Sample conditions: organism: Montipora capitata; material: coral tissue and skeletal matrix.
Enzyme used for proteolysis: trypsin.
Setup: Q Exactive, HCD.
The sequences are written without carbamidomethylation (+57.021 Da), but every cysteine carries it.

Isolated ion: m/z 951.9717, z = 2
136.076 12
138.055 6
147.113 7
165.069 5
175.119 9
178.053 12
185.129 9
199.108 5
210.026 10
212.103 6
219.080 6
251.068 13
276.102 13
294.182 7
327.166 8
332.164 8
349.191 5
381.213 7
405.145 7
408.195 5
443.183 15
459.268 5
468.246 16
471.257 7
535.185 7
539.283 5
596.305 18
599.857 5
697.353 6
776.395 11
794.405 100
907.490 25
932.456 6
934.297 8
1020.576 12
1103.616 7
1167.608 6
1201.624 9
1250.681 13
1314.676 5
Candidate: LAM[+15.9949]QEFM[+15.9949]LLPTGASSFK (confidence 99%)
Mods: oxidation on M3 and oxidation on M7; Intensity explained: 70%; Cleavages seen: 14 of 16; Neutral mass: 1901.929 Da
Annotation:
136.076 12 n/a
138.055 6 n/a
147.113 7 y1
165.069 5 n/a
175.119 9 n/a
178.053 12 n/a
185.129 9 b2
199.108 5 int PT
210.026 10 n/a
212.103 6 n/a
219.080 6 int AM[+15.9949]
251.068 13 n/a
276.102 13 int M[+15.9949]Q
294.182 7 y2
327.166 8 int PTGA
332.164 8 b3
349.191 5 n/a
381.213 7 y3
405.145 7 int M[+15.9949]QE
408.195 5 int FM[+15.9949]L
443.183 15 n/a
459.268 5 n/a
468.246 16 y4
471.257 7 n/a
535.185 7 n/a
539.283 5 y5
596.305 18 y6
599.857 5 n/a
697.353 6 y7
776.395 11 y8-H2O
794.405 100 y8
907.490 25 y9
932.456 6 b8-CH4SO
934.297 8 n/a
1020.576 12 y10
1103.616 7 y11-CH4SO
1167.608 6 y11
1201.624 9 n/a
1250.681 13 y12-CH4SO
1314.676 5 y12